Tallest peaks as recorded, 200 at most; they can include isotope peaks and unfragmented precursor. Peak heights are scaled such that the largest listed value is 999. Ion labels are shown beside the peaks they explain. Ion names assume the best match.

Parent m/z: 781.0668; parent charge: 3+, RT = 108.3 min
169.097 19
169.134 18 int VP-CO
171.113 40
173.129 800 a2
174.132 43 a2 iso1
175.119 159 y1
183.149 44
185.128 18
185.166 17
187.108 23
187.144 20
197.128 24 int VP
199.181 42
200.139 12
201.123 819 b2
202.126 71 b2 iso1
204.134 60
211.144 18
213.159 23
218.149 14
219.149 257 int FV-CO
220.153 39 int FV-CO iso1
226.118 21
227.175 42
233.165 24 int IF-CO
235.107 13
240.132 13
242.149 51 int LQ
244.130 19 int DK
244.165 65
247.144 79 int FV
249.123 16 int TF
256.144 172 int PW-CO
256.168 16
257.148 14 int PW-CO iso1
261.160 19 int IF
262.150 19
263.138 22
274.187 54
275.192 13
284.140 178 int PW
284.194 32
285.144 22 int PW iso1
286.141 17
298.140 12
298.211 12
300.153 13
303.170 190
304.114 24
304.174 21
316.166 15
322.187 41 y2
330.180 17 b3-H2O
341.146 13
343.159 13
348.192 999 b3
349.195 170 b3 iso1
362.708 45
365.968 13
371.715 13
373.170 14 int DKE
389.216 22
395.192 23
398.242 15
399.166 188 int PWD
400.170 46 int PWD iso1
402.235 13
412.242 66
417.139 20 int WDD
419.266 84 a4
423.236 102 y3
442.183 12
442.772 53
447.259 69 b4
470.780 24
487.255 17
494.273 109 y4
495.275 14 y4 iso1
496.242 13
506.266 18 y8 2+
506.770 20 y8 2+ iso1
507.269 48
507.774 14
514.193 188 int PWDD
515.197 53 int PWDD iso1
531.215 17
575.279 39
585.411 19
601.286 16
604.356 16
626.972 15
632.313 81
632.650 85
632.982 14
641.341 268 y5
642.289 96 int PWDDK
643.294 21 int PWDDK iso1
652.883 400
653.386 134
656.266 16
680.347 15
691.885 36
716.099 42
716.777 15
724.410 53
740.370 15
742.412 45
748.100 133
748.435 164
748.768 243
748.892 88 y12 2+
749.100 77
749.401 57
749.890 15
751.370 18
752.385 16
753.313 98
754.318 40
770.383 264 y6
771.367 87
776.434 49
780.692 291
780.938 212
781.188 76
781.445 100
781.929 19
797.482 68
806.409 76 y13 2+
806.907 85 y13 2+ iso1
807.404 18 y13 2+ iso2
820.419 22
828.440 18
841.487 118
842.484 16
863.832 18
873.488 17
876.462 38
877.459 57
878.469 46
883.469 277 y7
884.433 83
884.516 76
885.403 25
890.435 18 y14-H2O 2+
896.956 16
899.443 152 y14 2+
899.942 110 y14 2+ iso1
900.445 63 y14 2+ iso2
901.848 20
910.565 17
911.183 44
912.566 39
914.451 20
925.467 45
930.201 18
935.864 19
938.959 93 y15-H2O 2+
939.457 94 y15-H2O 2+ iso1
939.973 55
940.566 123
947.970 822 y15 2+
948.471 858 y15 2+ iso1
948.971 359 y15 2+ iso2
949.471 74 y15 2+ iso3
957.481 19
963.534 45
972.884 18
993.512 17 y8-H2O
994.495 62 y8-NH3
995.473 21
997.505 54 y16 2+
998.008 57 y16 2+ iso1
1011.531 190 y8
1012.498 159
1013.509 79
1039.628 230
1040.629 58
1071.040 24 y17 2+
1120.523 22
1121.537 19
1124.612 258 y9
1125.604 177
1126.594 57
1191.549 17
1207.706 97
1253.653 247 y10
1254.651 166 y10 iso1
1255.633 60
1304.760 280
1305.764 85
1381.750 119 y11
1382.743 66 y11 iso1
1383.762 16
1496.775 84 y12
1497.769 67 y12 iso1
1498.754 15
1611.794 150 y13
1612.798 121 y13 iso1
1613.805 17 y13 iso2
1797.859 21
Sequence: SIFVPWDDKELQLEFATFR
Confidence in the match: 99%
Mods: none; Theoretical neutral mass: 2340.1790 Da; Intensity explained: 61%; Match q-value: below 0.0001; Precursor neutral mass: 2340.179 Da; Stretches of unproven order: S1-I2

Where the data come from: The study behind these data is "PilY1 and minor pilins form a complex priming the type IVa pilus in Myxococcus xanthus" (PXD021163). Taxonomy: Myxococcus xanthus DK 1622. The sample: strain: DK1622 derivative. Proteolytic enzyme: trypsin. MS instrument: Q Exactive.